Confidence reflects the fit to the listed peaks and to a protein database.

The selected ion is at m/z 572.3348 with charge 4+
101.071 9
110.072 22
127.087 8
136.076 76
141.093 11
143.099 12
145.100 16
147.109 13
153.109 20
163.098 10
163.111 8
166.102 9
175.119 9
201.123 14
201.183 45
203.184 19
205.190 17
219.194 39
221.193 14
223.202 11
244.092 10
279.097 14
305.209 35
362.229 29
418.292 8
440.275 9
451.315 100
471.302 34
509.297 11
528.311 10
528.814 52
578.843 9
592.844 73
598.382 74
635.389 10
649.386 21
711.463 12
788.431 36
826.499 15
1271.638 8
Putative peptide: (itraq8)-GFK(itraq8)DQIYDIFK(itraq8), almost certain
PTMs: an iTRAQ 8-plex tag on the N-terminus, an iTRAQ 8-plex tag on K3 and an iTRAQ 8-plex tag on K11 | Elemental formula: C87[13C]21H168N23[15N]3O27 | Theoretical neutral mass: 2285.3188 Da | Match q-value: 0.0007 | Neutral mass: 2285.310 Da | Stretches of unproven order: none
Assigned peaks: y1 = 451.315; immonium Y = 136.076; y2 = 598.382; b5 2+ = 592.844; b4 2+ = 528.814; b8 2+ = 788.431; tag ion = 305.209; b3 2+ = 471.302; b1 = 362.229; b6 2+ = 649.386; y4 = 826.499; int YD = 279.097; y3 = 711.463; b2 = 509.297; int DQ = 244.092; immonium Q = 101.071

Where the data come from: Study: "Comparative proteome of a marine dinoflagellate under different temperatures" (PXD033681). The sample originates from Prorocentrum donghaiense. The study asks how temperature changes the proteome of the marine dinoflagellate Prorocentrum donghaiense. Cultures were acclimated semi-continuously at 19, 22, 25 and 28 °C, and two biological replicates per temperature were combined in one iTRAQ 8-plex set that was fractionated before LC-MS/MS. Experimental condition: material: cells; medium: K medium in filtered seawater (30 psu); itraq mix: 19, 22, 25 and 28 °C, two biological replicates each. Peptides were produced with trypsin as the protease. The fragmentation method was HCD, and the measurements were made on Q Exactive.